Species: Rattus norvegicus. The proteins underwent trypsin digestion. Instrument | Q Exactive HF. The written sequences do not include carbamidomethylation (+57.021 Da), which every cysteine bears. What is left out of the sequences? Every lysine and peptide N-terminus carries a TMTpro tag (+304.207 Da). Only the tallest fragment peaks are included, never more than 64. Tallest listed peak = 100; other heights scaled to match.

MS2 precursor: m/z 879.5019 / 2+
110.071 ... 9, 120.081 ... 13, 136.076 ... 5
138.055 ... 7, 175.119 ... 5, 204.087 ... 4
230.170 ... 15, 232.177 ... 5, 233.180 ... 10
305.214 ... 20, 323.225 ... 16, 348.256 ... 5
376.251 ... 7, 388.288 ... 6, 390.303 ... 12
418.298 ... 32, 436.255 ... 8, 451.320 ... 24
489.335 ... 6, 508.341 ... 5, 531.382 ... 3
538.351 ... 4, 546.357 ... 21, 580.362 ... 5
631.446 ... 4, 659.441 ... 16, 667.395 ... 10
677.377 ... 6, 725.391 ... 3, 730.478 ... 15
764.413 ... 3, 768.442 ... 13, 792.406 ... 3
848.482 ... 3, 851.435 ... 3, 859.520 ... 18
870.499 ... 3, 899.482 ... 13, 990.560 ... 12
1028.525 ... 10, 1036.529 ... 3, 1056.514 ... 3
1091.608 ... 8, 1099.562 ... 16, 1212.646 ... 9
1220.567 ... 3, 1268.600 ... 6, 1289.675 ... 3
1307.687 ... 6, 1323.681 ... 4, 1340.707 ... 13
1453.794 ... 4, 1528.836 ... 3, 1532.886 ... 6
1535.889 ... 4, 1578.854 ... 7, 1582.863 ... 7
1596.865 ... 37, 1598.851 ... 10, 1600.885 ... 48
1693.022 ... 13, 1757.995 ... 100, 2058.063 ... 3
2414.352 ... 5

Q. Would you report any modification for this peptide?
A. No.

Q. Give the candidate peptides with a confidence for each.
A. IQLAEMTSEK (99%)

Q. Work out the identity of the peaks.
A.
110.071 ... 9 ?, 120.081 ... 13 ?, 136.076 ... 5 ?
138.055 ... 7 ?, 175.119 ... 5 ?, 204.087 ... 4 ?
230.170 ... 15 ?, 232.177 ... 5 ?, 233.180 ... 10 ?
305.214 ... 20 whole tag, 323.225 ... 16 ?, 348.256 ... 5 ?
376.251 ... 7 ?, 388.288 ... 6 ?, 390.303 ... 12 a1
418.298 ... 32 b1, 436.255 ... 8 ?, 451.320 ... 24 y1
489.335 ... 6 ?, 508.341 ... 5 ?, 531.382 ... 3 ?
538.351 ... 4 ?, 546.357 ... 21 b2, 580.362 ... 5 y2
631.446 ... 4 a3, 659.441 ... 16 b3, 667.395 ... 10 y3
677.377 ... 6 ?, 725.391 ... 3 ?, 730.478 ... 15 b4
764.413 ... 3 ?, 768.442 ... 13 y4, 792.406 ... 3 ?
848.482 ... 3 ?, 851.435 ... 3 ?, 859.520 ... 18 b5
870.499 ... 3 prec-H2O^2, 899.482 ... 13 y5, 990.560 ... 12 b6
1028.525 ... 10 y6, 1036.529 ... 3 ?, 1056.514 ... 3 ?
1091.608 ... 8 b7, 1099.562 ... 16 y7, 1212.646 ... 9 y8
1220.567 ... 3 ?, 1268.600 ... 6 ?, 1289.675 ... 3 b9-H2O
1307.687 ... 6 b9, 1323.681 ... 4 y9-NH3, 1340.707 ... 13 y9
1453.794 ... 4 ?, 1528.836 ... 3 ?, 1532.886 ... 6 ?
1535.889 ... 4 ?, 1578.854 ... 7 ?, 1582.863 ... 7 ?
1596.865 ... 37 ?, 1598.851 ... 10 ?, 1600.885 ... 48 ?
1693.022 ... 13 ?, 1757.995 ... 100 prec, 2058.063 ... 3 ?
2414.352 ... 5 ?

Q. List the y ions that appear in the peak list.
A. y1, y2, y3, y4, y5, y6, y7, y8 and y9.

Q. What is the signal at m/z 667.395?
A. m/z 667.395 is identified as y3, representing the last 3 residues (SEK), charge 1+.